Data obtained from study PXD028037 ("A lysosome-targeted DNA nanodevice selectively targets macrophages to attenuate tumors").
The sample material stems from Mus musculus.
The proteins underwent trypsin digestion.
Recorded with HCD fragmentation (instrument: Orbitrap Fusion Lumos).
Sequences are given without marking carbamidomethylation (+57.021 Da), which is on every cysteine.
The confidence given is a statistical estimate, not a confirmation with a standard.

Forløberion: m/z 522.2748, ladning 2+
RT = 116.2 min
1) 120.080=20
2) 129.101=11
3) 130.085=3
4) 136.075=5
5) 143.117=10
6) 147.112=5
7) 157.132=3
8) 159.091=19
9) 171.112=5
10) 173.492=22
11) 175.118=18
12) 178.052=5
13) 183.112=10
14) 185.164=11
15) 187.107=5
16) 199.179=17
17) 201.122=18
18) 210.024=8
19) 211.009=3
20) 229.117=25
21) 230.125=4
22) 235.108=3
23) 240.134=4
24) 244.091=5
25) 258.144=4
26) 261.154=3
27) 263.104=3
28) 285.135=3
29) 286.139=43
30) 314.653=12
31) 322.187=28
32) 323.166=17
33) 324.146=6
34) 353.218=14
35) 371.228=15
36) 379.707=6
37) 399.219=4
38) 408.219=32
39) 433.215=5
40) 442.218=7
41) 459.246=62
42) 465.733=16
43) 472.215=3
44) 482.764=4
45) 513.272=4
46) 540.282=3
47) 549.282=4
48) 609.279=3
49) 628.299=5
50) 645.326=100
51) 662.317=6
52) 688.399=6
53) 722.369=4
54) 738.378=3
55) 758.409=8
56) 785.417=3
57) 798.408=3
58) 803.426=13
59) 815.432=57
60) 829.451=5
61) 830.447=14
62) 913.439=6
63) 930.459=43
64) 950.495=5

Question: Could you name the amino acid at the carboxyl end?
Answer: Arginine (R).

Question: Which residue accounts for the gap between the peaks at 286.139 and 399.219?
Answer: The separation is 113.080, consistent with leucine or isoleucine (L/I) at residue mass 113.084.

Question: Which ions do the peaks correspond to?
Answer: 175.118 (y1 +R); 322.187 (y2 +F); 459.246 (y3 +H); 645.326 (y4 +W); 323.166 (y4²⁺); 758.409 (y5 +L); 379.707 (y5²⁺); 815.432 (y6 +G); 408.219 (y6²⁺); 930.459 (y7 +D); 465.733 (y7²⁺); 229.117 (b2 +LD); 286.139 (b3 +G); 399.219 (b4 +L); 722.369 (b6 +WH); 442.218 (y3-NH3); 628.299 (y4-NH3); 314.653 (y4-NH3²⁺); 798.408 (y6-NH3); 913.439 (y7-NH3); 201.122 (a2); 258.144 (a3); 371.228 (a4); 513.272 (p-H2O²⁺); 143.117 (int GL-CO); 171.112 (int GL); 285.135 (int HF); 324.146 (int WH); 472.215 (int DGLW); 120.080 (Imm-F); 159.091 (Imm-W)

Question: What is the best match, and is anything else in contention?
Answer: LDGLWHFR
Estimated probability: 99%

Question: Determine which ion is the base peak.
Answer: The m/z 645.326 peak is y4, meaning the last 4 residues (WHFR), charge 1+.

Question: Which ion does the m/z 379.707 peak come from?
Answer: The ion observed at m/z 379.707 is y5²⁺. It represents the last 5 residues (LWHFR), charge 2+.

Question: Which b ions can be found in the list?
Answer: b2, b3, b4 and b6.